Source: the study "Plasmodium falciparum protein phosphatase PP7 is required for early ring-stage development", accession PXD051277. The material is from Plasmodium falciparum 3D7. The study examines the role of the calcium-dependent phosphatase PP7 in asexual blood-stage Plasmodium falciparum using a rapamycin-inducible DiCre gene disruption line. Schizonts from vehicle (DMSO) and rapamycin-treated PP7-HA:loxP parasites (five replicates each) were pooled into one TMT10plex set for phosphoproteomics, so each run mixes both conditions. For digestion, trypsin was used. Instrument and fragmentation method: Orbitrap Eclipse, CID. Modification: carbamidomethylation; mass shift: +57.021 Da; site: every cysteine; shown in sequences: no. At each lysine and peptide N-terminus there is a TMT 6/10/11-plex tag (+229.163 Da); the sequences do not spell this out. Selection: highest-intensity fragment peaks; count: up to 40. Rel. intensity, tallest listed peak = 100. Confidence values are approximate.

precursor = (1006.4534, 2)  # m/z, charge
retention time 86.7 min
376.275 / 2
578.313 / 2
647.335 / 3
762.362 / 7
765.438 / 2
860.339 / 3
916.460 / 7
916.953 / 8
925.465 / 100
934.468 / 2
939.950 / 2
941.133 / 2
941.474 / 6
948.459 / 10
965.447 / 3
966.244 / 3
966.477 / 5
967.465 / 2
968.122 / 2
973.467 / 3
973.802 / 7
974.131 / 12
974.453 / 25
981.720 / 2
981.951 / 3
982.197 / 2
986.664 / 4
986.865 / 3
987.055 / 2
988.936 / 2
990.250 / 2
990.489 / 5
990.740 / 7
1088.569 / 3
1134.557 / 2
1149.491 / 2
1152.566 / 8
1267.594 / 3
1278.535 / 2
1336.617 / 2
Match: NSFS[+79.9663]DEEEELM[+15.9949]K
ID confidence: 90%
Mods: phosphorylation on S4 and oxidation on M11; Elemental formula: C76[13C]8H133N16[15N]2O34PS; Cleavages seen: 5 of 11; Protein match: Kelch domain-containing protein, putative (PF3D7_1468100, Q8IKF6); Species: Plasmodium falciparum; Order not fixed by the main ion series: N1-F3, E9-M11
Ions assigned: 974.453 -> precursor-CH4SO 2+ | 1152.566 -> y7 | 762.362 -> b5-H3PO4 | 1267.594 -> y8 | 647.335 -> b4-H3PO4 | 1088.569 -> y7-CH4SO | 860.339 -> b5 | 376.275 -> y1 | 1278.535 -> b9-H3PO4 | 1134.557 -> y7-H2O | 765.438 -> y4 | 1336.617 -> y9-H3PO4 | 1149.491 -> b8-H3PO4 | 578.313 -> b3